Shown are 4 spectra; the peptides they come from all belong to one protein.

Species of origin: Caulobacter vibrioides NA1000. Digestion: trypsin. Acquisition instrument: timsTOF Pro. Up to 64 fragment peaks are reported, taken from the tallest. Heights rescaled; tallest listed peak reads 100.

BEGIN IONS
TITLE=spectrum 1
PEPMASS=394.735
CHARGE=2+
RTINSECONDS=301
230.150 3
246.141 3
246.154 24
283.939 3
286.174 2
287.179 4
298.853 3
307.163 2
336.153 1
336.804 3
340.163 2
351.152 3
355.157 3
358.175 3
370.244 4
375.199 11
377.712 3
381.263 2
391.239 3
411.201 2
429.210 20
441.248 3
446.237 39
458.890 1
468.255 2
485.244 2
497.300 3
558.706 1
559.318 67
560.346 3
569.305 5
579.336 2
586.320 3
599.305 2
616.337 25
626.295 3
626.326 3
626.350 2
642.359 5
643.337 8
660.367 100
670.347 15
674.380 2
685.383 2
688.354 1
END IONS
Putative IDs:
* KTIAEAR: firm
Fragment ions: 230.150 -> b2; 246.154 -> y2; 286.174 -> int. TIA; 358.175 -> y3-17; 375.199 -> y3; 429.210 -> y4-17; 446.237 -> y4; 559.318 -> y5; 642.359 -> y6-18; 643.337 -> y6-17; 660.367 -> y6

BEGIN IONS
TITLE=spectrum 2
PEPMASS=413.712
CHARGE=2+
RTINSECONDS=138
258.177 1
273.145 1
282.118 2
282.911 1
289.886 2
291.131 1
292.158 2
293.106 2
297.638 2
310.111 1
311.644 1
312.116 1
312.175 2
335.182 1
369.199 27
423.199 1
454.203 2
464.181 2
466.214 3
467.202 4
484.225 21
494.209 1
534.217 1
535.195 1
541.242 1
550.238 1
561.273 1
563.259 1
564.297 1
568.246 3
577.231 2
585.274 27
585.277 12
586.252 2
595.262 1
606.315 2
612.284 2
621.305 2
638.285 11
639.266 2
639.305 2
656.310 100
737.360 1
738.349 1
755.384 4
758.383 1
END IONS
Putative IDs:
* AVATDGHR: firm
Fragment ions: 312.175 -> y2; 369.199 -> y3; 466.214 -> y4-18; 467.202 -> y4-17; 484.225 -> y4; 568.246 -> y5-17; 585.274 -> y5; 656.310 -> y6; 738.349 -> y7-17; 755.384 -> y7

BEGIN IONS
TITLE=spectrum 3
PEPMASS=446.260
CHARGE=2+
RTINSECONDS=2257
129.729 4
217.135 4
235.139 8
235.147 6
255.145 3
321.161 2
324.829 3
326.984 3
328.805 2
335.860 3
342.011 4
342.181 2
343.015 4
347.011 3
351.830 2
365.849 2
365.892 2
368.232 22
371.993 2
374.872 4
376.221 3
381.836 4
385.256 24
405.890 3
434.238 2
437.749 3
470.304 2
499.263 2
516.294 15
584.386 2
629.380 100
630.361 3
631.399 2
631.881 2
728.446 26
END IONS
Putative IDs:
* YVLMPLR: firm
Fragment ions: 235.147 -> a2; 342.181 -> int. LMP; 368.232 -> y3-17; 376.221 -> b3; 385.256 -> y3; 437.749 -> precursor-17^2; 499.263 -> y4-17; 516.294 -> y4; 629.380 -> y5; 728.446 -> y6

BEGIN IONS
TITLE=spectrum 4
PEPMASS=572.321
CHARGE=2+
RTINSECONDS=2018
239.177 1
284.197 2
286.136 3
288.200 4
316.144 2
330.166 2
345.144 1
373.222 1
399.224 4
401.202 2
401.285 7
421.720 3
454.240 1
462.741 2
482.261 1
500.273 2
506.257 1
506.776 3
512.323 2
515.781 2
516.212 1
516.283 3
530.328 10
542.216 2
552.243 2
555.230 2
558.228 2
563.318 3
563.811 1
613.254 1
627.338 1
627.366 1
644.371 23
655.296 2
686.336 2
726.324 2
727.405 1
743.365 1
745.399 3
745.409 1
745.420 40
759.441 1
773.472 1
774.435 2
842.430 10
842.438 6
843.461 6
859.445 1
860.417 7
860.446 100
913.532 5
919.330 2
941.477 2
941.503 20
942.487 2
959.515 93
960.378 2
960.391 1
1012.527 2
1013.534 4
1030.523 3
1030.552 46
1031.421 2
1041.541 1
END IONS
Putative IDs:
* IAVDTNELIR: firm
Fragment ions: 284.197 -> b3; 288.200 -> y2; 399.224 -> b4; 401.285 -> y3; 421.720 -> y7-18^2; 482.261 -> b5-18; 500.273 -> b5; 506.776 -> y9-18^2; 512.323 -> y4-18; 515.781 -> y9^2; 530.328 -> y4; 563.318 -> precursor-18^2; 563.811 -> precursor-17^2; 644.371 -> y5; 726.324 -> b7-17; 727.405 -> y6-18; 743.365 -> b7; 745.420 -> y6; 842.438 -> y7-18; 860.446 -> y7; 941.503 -> y8-18; 942.487 -> y8-17; 959.515 -> y8; 1013.534 -> y9-17; 1030.552 -> y9

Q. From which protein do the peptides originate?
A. Beta sliding clamp (dnaN, B8GXP6).

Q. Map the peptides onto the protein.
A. IAVDTNELIR (129-138), AVATDGHR (174-181), KTIAEAR (204-210), YVLMPLR (365-371).

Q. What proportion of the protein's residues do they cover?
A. 32/372 residues (9%).